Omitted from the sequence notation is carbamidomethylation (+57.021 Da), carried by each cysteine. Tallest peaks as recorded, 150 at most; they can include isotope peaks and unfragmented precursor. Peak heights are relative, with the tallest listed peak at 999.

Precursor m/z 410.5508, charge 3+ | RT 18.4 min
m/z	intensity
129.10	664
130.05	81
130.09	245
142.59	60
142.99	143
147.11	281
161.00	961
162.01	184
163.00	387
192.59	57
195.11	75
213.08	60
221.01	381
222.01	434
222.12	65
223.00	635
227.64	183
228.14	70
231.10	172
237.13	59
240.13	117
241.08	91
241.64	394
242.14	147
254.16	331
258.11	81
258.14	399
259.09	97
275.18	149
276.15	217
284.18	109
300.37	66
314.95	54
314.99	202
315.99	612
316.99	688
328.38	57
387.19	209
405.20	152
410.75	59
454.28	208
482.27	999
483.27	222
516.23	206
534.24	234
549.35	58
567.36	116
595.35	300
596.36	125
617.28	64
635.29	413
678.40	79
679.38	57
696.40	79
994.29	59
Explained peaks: y(1) +K at 147.11, y(2) +E at 276.15, y(4) +EE at 534.24, y(5) +T at 635.29, b(2) +PR at 254.16, b(4) +VE at 482.27, b(4)++ at 241.64, b(5) +L at 595.35, b(6) +T at 696.40, y(1)-H2O at 129.10, y(1)-NH3 at 130.09, y(2)-H2O at 258.14, y(3)-H2O at 387.19, y(4)-H2O at 516.23, y(5)-H2O at 617.28, b(2)-NH3 at 237.13, b(6)-NH3 at 679.38, a(4) at 454.28, a(5) at 567.36, b(4)++ isotope at 242.14, b(4) isotope at 483.27, b(5) isotope at 596.36
Candidate: PRVELTEEEK
P(correct): 99%
Other contenders: -
PTMs: none; Theoretical neutral mass: 1228.6299 Da; Share of listed intensity explained: 47%; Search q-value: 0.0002; Stretches of unproven order: P1-R2, V3-E4

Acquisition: Enzymatic digestion was performed using trypsin. How were the ions fragmented? By HCD.